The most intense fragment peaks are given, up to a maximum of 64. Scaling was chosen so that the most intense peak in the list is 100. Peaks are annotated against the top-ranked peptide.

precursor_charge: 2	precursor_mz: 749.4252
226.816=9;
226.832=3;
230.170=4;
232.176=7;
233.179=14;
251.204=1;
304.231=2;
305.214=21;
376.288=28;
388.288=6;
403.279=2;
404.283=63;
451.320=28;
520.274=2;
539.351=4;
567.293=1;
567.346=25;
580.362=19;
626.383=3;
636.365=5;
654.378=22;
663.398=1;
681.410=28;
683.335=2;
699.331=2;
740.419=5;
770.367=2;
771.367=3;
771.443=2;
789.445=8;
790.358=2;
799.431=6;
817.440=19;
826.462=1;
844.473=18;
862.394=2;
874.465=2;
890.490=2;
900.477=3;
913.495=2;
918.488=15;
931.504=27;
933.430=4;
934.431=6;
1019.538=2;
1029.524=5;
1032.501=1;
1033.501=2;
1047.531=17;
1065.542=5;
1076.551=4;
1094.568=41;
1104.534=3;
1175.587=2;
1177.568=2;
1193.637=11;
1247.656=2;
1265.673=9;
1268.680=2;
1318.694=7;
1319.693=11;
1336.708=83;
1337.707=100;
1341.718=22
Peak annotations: 305.214 = tag ion | 376.288 = a1 | 404.283 = b1 | 451.320 = y1 | 539.351 = a2 | 567.346 = b2 | 580.362 = y2 | 626.383 = a3 | 636.365 = b3-H2O | 654.378 = b3 | 663.398 = y3-H2O | 681.410 = y3 | 740.419 = prec-H2O^2 | 789.445 = a4 | 799.431 = b4-H2O | 817.440 = b4 | 826.462 = y4-H2O | 844.473 = y4 | 890.490 = a5 | 900.477 = b5-H2O | 913.495 = y5-H2O | 918.488 = b5 | 931.504 = y5 | 1019.538 = a6 | 1029.524 = b6-H2O | 1047.531 = b6 | 1076.551 = y6-H2O | 1094.568 = y6
Interpretation: (tmtpro)-VYSYTEK(tmtpro), 99%
Elemental formula: C57[13C]14H110N10[15N]4O20 | Precursor error: -0.9 ppm | Share of listed intensity explained: 55% | Backbone bonds with an ion: 6 of 6 | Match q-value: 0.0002 | Observed mass: 1496.836 Da

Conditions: Proteolysis: trypsin. Analysis was carried out on Orbitrap Fusion Lumos.